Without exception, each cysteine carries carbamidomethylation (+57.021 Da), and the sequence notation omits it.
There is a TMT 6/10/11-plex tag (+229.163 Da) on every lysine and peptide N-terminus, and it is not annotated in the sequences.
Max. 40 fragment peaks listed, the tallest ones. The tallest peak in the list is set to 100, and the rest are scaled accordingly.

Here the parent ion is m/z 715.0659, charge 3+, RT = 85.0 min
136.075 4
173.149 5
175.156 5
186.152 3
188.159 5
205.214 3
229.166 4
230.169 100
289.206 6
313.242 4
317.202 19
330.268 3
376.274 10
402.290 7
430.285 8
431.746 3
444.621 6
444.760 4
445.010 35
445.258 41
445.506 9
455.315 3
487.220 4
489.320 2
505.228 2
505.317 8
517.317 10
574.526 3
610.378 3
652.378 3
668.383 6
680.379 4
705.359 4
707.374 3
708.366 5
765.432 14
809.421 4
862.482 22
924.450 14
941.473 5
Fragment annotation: y1 +K 376.274; y2 +E 505.317; y3 +Y 668.383; y4 +P 765.432; y5 +P 862.482; y5++ 431.746; y6++ +K 610.378; b1 +S 317.202; b2 +L 430.285; b3 +S 517.317; b4 +Y 680.379; b5 +E 809.421; b6 +D 924.450; a1 289.206; a2 402.290; a3 489.320; a4 652.378; internal PPYE 487.220; Y immonium 136.075; tag ion 230.169
First choice: SLSYEDKPPYEK (99%)
Formula: C90[13C]12H158N17[15N]3O29
Error: -2.7 ppm
Matched intensity: 62%
Backbone bonds with an ion: 11 of 11
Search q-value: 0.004
Protein's organism: Sparus aurata
Observed mass: 2142.176 Da

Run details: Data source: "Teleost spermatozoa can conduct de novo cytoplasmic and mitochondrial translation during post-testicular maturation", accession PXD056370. organism=Sparus aurata. Peptides were produced with trypsin as the protease. Fragmentation = HCD.